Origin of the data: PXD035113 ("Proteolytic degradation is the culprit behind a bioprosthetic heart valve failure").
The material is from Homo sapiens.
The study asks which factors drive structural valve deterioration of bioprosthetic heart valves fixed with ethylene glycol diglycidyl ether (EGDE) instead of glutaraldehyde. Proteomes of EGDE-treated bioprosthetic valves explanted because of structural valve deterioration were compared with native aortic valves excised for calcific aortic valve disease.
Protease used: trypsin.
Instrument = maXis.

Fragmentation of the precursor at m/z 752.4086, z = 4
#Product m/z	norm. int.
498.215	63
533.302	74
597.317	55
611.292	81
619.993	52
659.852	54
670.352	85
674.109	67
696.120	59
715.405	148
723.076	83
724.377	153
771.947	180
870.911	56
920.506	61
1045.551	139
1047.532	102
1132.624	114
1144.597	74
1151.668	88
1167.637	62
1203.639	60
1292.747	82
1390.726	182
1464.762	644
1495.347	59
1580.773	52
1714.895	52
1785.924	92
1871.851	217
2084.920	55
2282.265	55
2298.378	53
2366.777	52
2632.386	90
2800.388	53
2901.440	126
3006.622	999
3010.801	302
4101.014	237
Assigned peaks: 533.302 is y5, 670.352 is y6 +H, 1167.637 is y11, 1464.762 is y14 +PAE, 1714.895 is y16 +HL, 1785.924 is y17 +A, 674.109 is y25 4+, 1390.726 is y26 2+ +S, 611.292 is b5, 724.377 is b6 +L, 1292.747 is b12, 715.405 is b13 2+ +H, 771.947 is b14 2+ +L, 920.506 is b17 2+ +PAE, 723.076 is b20 3+ +FT[Dehydrated]P, 2632.386 is b25, 3006.622 is precursor, 498.215 is int. LSHC[Carbamidomethyl]
Proposed peptide: LLSHC[Carbamidomethyl]LLVTLAAHLPAEFT[Dehydrated]PAVHASLDK (speculative, 35%)
Observed mass: 3005.605 Da